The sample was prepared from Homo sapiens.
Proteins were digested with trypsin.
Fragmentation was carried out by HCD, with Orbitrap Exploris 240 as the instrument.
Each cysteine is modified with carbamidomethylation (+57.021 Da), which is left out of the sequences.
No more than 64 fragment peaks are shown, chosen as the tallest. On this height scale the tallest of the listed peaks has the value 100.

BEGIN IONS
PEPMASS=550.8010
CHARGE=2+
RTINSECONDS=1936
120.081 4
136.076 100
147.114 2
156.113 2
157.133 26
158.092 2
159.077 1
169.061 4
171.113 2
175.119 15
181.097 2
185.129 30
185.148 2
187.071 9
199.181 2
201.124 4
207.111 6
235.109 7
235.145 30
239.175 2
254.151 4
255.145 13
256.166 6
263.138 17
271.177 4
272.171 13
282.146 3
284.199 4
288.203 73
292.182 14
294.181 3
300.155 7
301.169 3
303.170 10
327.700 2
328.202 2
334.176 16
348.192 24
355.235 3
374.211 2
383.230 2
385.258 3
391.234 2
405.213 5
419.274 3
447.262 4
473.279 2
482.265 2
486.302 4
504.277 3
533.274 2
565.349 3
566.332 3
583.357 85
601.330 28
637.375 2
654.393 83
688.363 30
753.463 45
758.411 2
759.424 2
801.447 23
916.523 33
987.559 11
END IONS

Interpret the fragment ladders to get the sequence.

A precursor at m/z 550.8010 with charge 2+ means a neutral mass of 1099.587 Da.

y ladder (C-terminus first), start = water + proton (19.018):
y1 175.119: +156.101 = R
y2 288.203: +113.084 = L/I
y4 504.277: +216.074 = a gap consistent with D + T, or E + S
y5 601.330: +97.053 = P
y6 688.363: +87.033 = S
y7 801.447: +113.084 = L/I
Subtract the last y ion from the whole peptide (MH+): 299.15 = a gap consistent with L/I + W

b ladder (N-terminus first), start = proton (1.007):
b? 187.071: +186.064 = a gap consistent with W, or A + D, or E + G
b? 300.155: +113.084 = L/I

The steps fix <186.064>LLSP<216.074>LR, where a mass stands for residues that they leave open. Leu and Ile weigh the same, so both are written L.

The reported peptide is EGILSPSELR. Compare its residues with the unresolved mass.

EG accounts for the 186.064 gap (calc. 186.064).
SE accounts for the 216.074 gap (calc. 216.075).
The peptide's calculated mass is 1099.587 Da.

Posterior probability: 99%
Ions assigned: y1-NH3 158.092, a2 159.077, b2-H2O 169.061, y1 175.119, b2 187.071, y2-NH3 271.177, b3-H2O 282.146, internal GIL 284.199, y2 288.203, b3 300.155, y5++ 301.169, b5-H2O 482.265, y4 504.277, y5 601.330, y6 688.363, y7 801.447